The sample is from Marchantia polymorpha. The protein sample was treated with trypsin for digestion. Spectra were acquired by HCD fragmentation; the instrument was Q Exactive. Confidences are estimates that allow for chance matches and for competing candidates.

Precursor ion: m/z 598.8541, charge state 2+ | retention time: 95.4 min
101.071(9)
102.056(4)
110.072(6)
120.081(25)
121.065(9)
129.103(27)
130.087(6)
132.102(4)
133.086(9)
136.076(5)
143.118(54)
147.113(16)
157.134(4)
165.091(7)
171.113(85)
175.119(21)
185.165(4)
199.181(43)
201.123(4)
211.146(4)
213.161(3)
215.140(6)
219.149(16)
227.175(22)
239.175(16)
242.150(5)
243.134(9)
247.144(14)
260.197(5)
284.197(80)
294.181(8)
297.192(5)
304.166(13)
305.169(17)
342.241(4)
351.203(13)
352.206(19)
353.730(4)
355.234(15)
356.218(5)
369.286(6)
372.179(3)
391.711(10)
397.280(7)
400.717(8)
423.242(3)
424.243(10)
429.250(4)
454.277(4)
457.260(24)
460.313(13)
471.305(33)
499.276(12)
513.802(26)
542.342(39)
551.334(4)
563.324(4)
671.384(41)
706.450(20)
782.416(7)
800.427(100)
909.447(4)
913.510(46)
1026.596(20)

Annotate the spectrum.
175.12 y1 +R, 471.31 y4 +PAK, 542.34 y5 +A, 671.38 y6 +E, 800.43 y7 +E, 400.72 y7++, 913.51 y8 +I, 457.26 y8++, 1026.60 y9 +L, 513.80 y9++, 171.11 b2 +AV, 284.20 b3 +L, 397.28 b4 +I, 454.28 y4-NH3, 782.42 y7-H2O, 391.71 y7-H2O++, 143.12 a2, 369.29 a4, 185.17 internal VL-CO, 199.18 internal LI-CO, 213.16 internal VL, 215.14 internal IE-CO, 227.18 internal LI, 243.13 internal IE, 297.19 internal PAK, 356.22 internal LIE, 372.18 internal IEE, 102.06 immonium E

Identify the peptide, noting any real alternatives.
AVLIEEAPAKR
Confidence: high, 99%

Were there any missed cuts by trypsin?
Total missed: 1 (after K10).

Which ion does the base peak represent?
At m/z 800.427 the ion is y7, which denotes the last 7 residues (EEAPAKR), charge 1+.